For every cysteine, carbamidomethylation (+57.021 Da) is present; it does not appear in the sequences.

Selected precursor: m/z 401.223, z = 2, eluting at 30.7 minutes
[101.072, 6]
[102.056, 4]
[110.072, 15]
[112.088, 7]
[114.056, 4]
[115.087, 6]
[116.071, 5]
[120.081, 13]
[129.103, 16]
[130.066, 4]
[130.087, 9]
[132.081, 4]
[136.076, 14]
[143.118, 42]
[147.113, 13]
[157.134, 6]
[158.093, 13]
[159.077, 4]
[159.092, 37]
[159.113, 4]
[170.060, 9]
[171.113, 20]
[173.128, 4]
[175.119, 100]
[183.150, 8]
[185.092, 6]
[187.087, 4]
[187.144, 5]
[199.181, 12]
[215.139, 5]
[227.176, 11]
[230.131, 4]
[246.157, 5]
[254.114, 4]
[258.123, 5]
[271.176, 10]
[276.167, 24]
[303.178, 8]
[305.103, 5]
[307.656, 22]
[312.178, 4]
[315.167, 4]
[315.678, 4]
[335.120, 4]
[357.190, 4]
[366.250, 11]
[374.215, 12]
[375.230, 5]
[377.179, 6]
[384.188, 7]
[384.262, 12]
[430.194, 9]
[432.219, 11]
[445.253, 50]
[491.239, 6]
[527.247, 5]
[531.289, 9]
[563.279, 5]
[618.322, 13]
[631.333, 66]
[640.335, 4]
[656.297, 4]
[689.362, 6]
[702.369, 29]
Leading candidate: VAWAQAR
ID confidence: very high, 99%
Lower-ranked matches: -
Modified residues: none
Calculated mass: 800.4293 Da
Backbone bonds with an ion: 6 of 6
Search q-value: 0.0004
Organism: Homo sapiens
Observed mass: 800.431 Da
Fragment ions:
* 175.119 = y1
* 631.333 = y5
* 445.253 = y4
* 143.118 = a2
* 159.092 = imm. W
* 702.369 = y6
* 307.656 = y5-NH3++
* 171.113 = b2
* 158.093 = y1-NH3
* 374.215 = y3
* 112.088 = imm. R-NH3
* 101.072 = imm. Q
* 246.157 = y2
* 258.123 = int. AW
* 230.131 = int. AW-CO
* 357.190 = b3

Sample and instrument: This one is from Homo sapiens. Sample conditions: run type: pooled QC; method: Q Exactive HF-X, label-free data-dependent acquisition, unfractionated. Proteolysis: trypsin. Acquired with HCD fragmentation.